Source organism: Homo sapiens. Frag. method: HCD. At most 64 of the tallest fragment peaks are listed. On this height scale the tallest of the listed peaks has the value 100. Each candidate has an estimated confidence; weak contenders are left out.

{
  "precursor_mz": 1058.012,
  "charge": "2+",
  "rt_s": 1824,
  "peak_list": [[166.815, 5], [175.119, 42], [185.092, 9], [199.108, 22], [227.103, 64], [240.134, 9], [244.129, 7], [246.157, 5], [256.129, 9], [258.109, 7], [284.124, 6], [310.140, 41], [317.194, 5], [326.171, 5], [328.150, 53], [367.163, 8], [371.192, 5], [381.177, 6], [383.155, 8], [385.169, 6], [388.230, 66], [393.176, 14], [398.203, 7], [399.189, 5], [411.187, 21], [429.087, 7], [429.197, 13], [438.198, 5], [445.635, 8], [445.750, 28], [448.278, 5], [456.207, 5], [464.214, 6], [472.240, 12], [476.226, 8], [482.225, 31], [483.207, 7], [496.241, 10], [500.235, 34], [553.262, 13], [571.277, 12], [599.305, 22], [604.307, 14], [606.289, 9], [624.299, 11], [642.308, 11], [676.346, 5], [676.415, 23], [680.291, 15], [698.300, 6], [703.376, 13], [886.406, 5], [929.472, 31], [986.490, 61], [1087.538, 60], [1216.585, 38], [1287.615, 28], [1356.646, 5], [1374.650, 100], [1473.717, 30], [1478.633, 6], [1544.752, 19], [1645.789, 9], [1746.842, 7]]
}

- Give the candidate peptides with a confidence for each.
  AAPETTAVSAETGPEVTDAAAR (confidence 99%)

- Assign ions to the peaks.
  175.119 -> y1 +R; 246.157 -> y2 +A; 317.194 -> y3 +A; 388.230 -> y4 +A; 604.307 -> y6 +TD; 703.376 -> y7 +V; 929.472 -> y9 +PE; 986.490 -> y10 +G; 1087.538 -> y11 +T; 1216.585 -> y12 +E; 1287.615 -> y13 +A; 1374.650 -> y14 +S; 1473.717 -> y15 +V; 1544.752 -> y16 +A; 1645.789 -> y17 +T; 1746.842 -> y18 +T; 240.134 -> b3 +AAP; 571.277 -> b6 +ETT; 642.308 -> b7 +A; 1356.646 -> y14-H2O; 553.262 -> b6-H2O; 624.299 -> b7-H2O; 199.108 -> PE-CO internal; 227.103 -> PE internal; 256.129 -> TGP internal; 258.109 -> DAA internal; 284.124 -> GPE internal; 310.140 -> PET-H2O internal; 326.171 -> PEV internal; 328.150 -> PET internal; 385.169 -> ETGP internal; 399.189 -> APET internal; 429.197 -> PETT internal; 500.235 -> PETTA internal; 599.305 -> PETTAV internal

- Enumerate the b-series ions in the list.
  b3, b6 and b7.